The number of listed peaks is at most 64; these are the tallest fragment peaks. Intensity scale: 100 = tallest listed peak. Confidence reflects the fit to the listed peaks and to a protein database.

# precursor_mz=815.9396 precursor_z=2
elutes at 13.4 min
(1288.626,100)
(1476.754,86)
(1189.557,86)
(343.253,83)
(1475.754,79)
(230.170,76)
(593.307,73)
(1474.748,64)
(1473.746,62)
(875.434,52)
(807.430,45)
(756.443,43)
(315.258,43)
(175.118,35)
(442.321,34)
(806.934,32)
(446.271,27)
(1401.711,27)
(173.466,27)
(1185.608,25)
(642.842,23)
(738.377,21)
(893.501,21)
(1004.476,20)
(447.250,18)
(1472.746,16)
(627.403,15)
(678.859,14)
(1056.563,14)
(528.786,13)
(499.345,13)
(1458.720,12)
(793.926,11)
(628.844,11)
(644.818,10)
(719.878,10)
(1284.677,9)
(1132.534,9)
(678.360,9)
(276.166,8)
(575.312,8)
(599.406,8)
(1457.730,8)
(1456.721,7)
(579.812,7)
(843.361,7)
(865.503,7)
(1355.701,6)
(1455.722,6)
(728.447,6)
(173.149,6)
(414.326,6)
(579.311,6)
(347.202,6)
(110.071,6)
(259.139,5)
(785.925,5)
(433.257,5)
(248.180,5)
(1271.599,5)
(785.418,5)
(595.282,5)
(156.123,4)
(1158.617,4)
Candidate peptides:
1. [TMT6plex]-IVGQEHYEVATR: 99%
PTMs: a TMT 6/10/11-plex tag on the N-terminus
Mass error: -1.9 ppm
Share of listed intensity explained: 69%
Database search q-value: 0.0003
Measured neutral mass: 1629.865 Da
Peak assignments:
175.118 → y1
276.166 → y2
347.202 → y3
446.271 → y4
575.312 → y5
738.377 → y6
875.434 → y7
1004.476 → y8
1132.534 → y9
1189.557 → y10
595.282 → y10^2
1288.626 → y11
644.818 → y11^2
343.253 → b1
442.321 → b2
499.345 → b3
627.403 → b4
756.443 → b5
893.501 → b6
447.250 → b6^2
1056.563 → b7
528.786 → b7^2
1185.608 → b8
593.307 → b8^2
1284.677 → b9
642.842 → b9^2
1355.701 → b10
678.360 → b10^2
259.139 → y2-17
1271.599 → y11-17
719.878 → b11-18^2
315.258 → a1
414.326 → a2
599.406 → a4
728.447 → a5
865.503 → a6
806.934 → p-18^2
807.430 → p-17^2
110.071 → immonium H
230.170 → whole tag
678.859 → b10^2 iso1

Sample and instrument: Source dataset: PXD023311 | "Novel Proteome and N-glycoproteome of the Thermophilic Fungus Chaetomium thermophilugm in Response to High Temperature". Sample source (organism): Thermochaetoides thermophila. Experimental condition: strain: CGMCC 3.17990; material: mycelium; medium: CCM medium; time: 3 days growth; temperature: 30, 50 and 55 °C mixed in one TMT set; fraction: 11. Cleaved with trypsin. The instrument in this experiment was Q Exactive Plus; ions were fragmented by HCD.